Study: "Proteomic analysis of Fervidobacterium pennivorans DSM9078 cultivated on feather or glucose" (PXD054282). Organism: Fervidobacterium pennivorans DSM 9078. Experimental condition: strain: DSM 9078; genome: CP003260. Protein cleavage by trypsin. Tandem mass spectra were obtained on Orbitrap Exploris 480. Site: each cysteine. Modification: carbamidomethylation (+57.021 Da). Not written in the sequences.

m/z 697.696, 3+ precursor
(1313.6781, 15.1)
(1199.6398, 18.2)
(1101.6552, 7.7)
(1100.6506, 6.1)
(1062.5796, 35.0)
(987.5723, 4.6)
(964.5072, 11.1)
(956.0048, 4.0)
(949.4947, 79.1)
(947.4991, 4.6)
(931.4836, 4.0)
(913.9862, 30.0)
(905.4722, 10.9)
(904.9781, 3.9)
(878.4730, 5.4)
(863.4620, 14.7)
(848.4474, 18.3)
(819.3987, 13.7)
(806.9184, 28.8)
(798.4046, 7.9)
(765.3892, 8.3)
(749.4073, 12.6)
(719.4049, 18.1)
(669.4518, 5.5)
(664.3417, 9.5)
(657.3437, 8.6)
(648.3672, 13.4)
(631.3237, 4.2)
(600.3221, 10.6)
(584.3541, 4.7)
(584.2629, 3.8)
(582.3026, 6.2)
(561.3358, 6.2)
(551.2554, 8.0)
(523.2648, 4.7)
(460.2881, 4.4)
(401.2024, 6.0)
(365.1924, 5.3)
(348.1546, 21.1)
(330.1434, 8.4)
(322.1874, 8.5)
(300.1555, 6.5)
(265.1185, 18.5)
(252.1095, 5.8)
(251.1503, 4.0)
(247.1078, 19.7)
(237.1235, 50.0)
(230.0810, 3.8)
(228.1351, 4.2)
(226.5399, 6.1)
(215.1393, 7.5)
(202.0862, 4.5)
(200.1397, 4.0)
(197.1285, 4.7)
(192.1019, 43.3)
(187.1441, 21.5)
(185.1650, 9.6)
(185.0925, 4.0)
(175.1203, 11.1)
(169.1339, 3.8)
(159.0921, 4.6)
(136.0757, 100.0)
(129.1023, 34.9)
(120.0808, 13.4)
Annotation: 175.1203 y1 +R, 460.2881 y4 +TLA, 561.3358 y5 +T, 648.3672 y6 +S, 719.4049 y7 +A, 848.4474 y8 +E, 949.4947 y9 +T, 1062.5796 y10 +I, 1199.6398 y11 +H, 600.3221 y11++, 1313.6781 y12 +N, 657.3437 y12++, 749.4073 y14++ +AL, 806.9184 y15++ +D, 863.4620 y16++ +I, 913.9862 y17++ +T, 964.5072 y18++ +T, 265.1185 b2 +YT, 931.4836 y9-H2O, 798.4046 y15-NH3++, 904.9781 y17-H2O++, 905.4722 y17-NH3++, 247.1078 b2-H2O, 348.1546 b3-H2O, 237.1235 a2, 187.1441 TI-CO internal, 197.1285 TI-H2O internal, 200.1397 LN-CO internal, 215.1393 TI internal, 228.1351 LN internal, 251.1503 HI internal, 252.1095 NH internal, 300.1555 IDA internal, 365.1924 LNH internal, 401.2024 TIDA internal, 136.0757 imm. Y
Sequence: YTTIDALNHITEASTTLAR
Certainty: almost certain, 99%
Alternative assignments: nothing close
Elemental formula: C90H147N25O32
Monoisotopic mass: 2090.0644 Da
Bonds covered: 15 of 18
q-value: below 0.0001
Protein: Alcohol dehydrogenase, class IV (Ferpe_1767, H9UE77)
Position in protein: 203-221
Taxon: Fervidobacterium pennivorans
Measured neutral mass: 2090.066 Da
Peptide ends: one end was not made by the enzyme